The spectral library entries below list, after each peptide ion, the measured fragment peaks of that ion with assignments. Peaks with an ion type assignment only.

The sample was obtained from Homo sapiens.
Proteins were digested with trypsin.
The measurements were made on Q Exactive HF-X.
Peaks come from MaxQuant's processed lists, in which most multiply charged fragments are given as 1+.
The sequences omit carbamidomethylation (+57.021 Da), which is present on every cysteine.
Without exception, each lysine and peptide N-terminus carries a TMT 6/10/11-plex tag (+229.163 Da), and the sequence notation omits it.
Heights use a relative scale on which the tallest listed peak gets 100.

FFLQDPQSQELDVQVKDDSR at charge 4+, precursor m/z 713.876
1973.0159   13 y15
1858.9365   21 y14-NH3
1747.9028   70 y13
1660.8744   18 y12
1643.8470   18 y12-NH3
1532.8129   30 y11
1403.7715   40 y10
1290.6853   28 y9
1175.6584   51 y8
880.4770   100 b5
765.4512   30 b4
637.3915   57 b3
524.3068   74 b2
496.3120   9 a2
377.2392   30 b1
377.1780   19 y3
262.1511   97 y2
230.1702   64 cleaved tag
175.1190   44 y1
120.0807   19 imm. F
101.0709   21 imm. Q
Conf.: confident

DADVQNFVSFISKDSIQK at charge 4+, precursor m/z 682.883
1710.0176   30 y11
1523.9191   32 y9
1376.8499   19 y8
1263.7675   38 y7
1176.7369   9 y6
1019.4983   22 b7
872.4281   43 b6
819.4756   10 y5
758.3876   58 b5
704.4498   13 y4
630.3294   72 b4
531.2611   91 b3
504.3333   21 y2
376.2756   55 y1
230.1700   68 cleaved tag
120.0807   100 imm. F
101.0709   30 imm. Q
Conf.: confident

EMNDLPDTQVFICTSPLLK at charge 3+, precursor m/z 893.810
1519.7305   3 b11
1372.6606   18 b10
1307.7587   5 y9
1273.5931   15 b9
1255.5809   7 b9-H2O
1245.5978   2 a9
1160.6898   6 y8
1145.5352   14 b8
1127.5233   7 b8-H2O
1047.6069   15 y7
1044.4868   14 b7
887.5762   12 y6
832.4073   100 b5
804.4130   3 a5
786.5289   19 y5
768.5176   2 y5-H2O
719.3231   56 b4
699.4969   56 y4
604.2964   3 b3
602.4441   5 y3
541.2616   4 internal PDTQV
490.2528   2 b2
489.3597   20 y2
442.1930   25 internal PDTQ
376.2755   31 y1
359.2125   3 b1
314.1346   11 internal PDT
296.1241   20 internal PDT-H2O
286.1383   4 internal TSP
274.1217   3 internal IC
262.0857   2 internal CT
261.1597   3 internal FI
247.1440   3 internal VF
244.0750   2 internal CT-H2O
233.1648   5 internal FI-CO
230.1700   15 cleaved tag
230.1135   5 internal TQ
228.1343   2 internal QV
219.1492   2 internal VF-CO
213.0869   15 internal PD
212.1029   2 internal TQ-H2O
211.1440   4 internal LP
200.1393   2 internal QV-CO
185.0920   3 internal SP
183.1491   3 internal LP-CO
133.0429   5 imm. C(cam)
120.0807   9 imm. F
101.0708   3 imm. Q
Conf.: confident

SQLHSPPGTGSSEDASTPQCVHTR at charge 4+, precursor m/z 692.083
1749.8236   5 b16-H2O
1680.8016   4 b15
1609.7653   20 b14
1591.7560   9 b14-H2O
1494.7407   5 b13
1476.7295   5 b13-H2O
1365.6960   4 b12
1347.6884   12 b12-H2O
1278.6653   8 b11
1260.6533   14 b11-H2O
1191.6304   8 b10
1173.6211   4 b10-H2O
1116.6021   6 b9-H2O
1085.5144   7 y9
1033.5621   6 b8
998.4825   5 y8
897.4353   100 y7
880.4093   5 y7-NH3
879.4888   8 b6
800.3836   13 y6
783.3568   6 y6-NH3
782.4359   46 b5
764.4259   10 b5-H2O
754.4405   11 a5
695.4038   34 b4
672.3243   19 y5
667.4087   16 a4
558.3448   23 b3
530.3505   6 a3
512.2937   6 y4
497.2350   3 internal PPGTGS
445.2606   12 b2
413.2247   11 y3
332.1083   3 internal SED
276.1666   6 y2
230.1701   7 cleaved tag
226.1184   7 internal PQ
175.1188   9 y1
110.0712   13 imm. H
102.0548   4 imm. E
Conf.: confident